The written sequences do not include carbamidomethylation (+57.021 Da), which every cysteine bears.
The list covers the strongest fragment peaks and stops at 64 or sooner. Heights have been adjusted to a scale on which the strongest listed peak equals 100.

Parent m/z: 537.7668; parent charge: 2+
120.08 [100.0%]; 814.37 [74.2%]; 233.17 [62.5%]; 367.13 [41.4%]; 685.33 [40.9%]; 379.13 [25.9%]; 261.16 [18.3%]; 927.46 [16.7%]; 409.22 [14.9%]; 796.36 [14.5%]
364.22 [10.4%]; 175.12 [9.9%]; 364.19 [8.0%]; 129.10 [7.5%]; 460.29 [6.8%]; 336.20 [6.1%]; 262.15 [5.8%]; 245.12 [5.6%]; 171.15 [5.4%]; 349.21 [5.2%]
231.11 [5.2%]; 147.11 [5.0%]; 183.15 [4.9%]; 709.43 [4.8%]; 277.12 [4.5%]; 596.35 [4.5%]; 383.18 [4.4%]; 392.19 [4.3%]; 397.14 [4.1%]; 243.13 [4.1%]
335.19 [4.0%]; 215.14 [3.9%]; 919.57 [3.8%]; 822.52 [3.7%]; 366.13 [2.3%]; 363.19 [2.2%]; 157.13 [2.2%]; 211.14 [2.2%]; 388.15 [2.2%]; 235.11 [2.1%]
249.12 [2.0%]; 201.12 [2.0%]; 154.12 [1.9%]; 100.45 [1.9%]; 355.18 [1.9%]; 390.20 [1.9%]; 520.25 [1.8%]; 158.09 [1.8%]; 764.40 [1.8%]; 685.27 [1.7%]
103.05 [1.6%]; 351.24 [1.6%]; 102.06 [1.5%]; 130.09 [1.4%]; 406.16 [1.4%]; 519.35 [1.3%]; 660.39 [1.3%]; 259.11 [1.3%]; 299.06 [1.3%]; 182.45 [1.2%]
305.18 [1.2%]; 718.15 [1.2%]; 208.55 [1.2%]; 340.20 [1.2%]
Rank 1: FLEFEFSR - very strong, 99%
PTMs: none
Formula: C52H71N11O14
Error: +0.8 ppm
Matched intensity: 67%
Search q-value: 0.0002
Protein match: CD109 antigen (Cd109, Q8R422)
Observed mass: 1073.519 Da
Identified fragments: 175.12 -> y1; 262.15 -> y2; 409.22 -> y3; 685.33 -> y5; 814.37 -> y6; 927.46 -> y7; 261.16 -> b2; 390.20 -> b3; 158.09 -> y1-NH3; 245.12 -> y2-NH3; 392.19 -> y3-NH3; 520.25 -> y4-H2O; 796.36 -> y6-H2O; 233.17 -> a2; 215.14 -> int. LE-CO; 235.11 -> int. FS; 243.13 -> int. LE; 249.12 -> int. EF-CO; 259.11 -> int. EF-H2O; 277.12 -> int. EF; 388.15 -> int. EFE-H2O; 406.16 -> int. EFE; 102.06 -> immonium E; 120.08 -> immonium F

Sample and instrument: The sample derives from Mus musculus. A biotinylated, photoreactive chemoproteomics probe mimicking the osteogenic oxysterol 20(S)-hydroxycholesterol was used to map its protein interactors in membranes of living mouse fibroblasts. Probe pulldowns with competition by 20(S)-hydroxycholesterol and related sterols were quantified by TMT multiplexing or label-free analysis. Recorded for this sample: strain: NIH3T3; material: cell lysate; extract: biotinylated 20(S)-hydroxycholesterol probe pulldown. The protein sample was treated with trypsin for digestion. Fragmentation was carried out by HCD.